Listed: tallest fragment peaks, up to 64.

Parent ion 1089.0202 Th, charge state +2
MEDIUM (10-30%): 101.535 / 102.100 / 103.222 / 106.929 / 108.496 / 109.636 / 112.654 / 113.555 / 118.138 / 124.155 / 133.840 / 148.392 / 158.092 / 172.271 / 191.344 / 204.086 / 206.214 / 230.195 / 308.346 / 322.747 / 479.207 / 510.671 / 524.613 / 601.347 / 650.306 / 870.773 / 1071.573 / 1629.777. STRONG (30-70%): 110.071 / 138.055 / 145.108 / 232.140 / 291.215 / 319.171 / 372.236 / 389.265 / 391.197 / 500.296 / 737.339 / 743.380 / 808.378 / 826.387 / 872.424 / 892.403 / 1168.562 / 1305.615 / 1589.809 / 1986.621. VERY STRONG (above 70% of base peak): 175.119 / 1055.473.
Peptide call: [+144.1021]-LNQENEHIYNLWC[+57.0215]SGR
Match confidence: secure
PTMs: an iTRAQ 4-plex tag on the N-terminus and carbamidomethylation on C13
Precursor error: +0.8 ppm
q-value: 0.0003
Species: Mus musculus
Order not shown by the fragments: L1-N2, E4-N5, N10-W12
Identified fragments:
H immonium: 110.07
intact tag: 145.11
y1-NH3: 158.09
y1: 175.12
a1: 230.20
y2: 232.14
y3: 319.17
b2: 372.24
internal-IYN: 391.20
y4: 479.21
b3: 500.30
b5: 743.38
b6: 872.42
y7: 892.40
y8: 1055.47
y9: 1168.56
y10: 1305.62

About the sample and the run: The biological source of the sample is Mus musculus. The sample: material: sperm; itraq mix: Cmtm4 knockout and wild type. Peptides were produced with trypsin as the protease. The mass spectrometer used for acquisition was Q Exactive.